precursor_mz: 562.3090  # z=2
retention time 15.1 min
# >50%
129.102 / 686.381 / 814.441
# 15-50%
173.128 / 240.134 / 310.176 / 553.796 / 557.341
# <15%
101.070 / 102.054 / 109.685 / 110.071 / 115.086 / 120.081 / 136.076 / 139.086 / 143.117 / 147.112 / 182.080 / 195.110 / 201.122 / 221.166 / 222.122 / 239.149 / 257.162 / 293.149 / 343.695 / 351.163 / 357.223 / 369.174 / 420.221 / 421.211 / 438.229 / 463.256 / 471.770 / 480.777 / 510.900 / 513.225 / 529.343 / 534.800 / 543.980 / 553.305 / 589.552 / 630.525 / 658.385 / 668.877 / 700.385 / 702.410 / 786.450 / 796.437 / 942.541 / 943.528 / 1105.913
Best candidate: SLRSIEQKY (confidence 99%)
Elemental formula: C49H82N14O16 | Theoretical neutral mass: 1122.6033 Da | Precursor error: +0.1 ppm | Share of listed intensity explained: 60% | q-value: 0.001 | Neutral mass: 1122.603 Da
Matched peaks:
imm Q: 101.070
imm E: 102.054
imm Y: 136.076
a2: 173.128
y1: 182.080
b2: 201.122
internal QK: 257.162
y2-NH3: 293.149
y2: 310.176
b6++: 343.695
b3: 357.223
y3-H2O: 420.221
y3-NH3: 421.211
y3: 438.229
b8-NH3++: 463.256
b8++: 471.770
a5: 529.343
precursor-H2O++: 553.305
precursor-NH3++: 553.796
b5: 557.341
a6: 658.385
b6: 686.381
a7: 786.450
b7-H2O: 796.437
b7: 814.441
b8: 942.541

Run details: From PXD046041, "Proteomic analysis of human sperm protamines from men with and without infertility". The sample is from Homo sapiens. Sample conditions: material: sperm; extract: acid-extracted protamines, gel bands of protamine 1 and 2. Proteins were cut into peptides with chymotrypsin. Mass spectrometer: Orbitrap Fusion Lumos.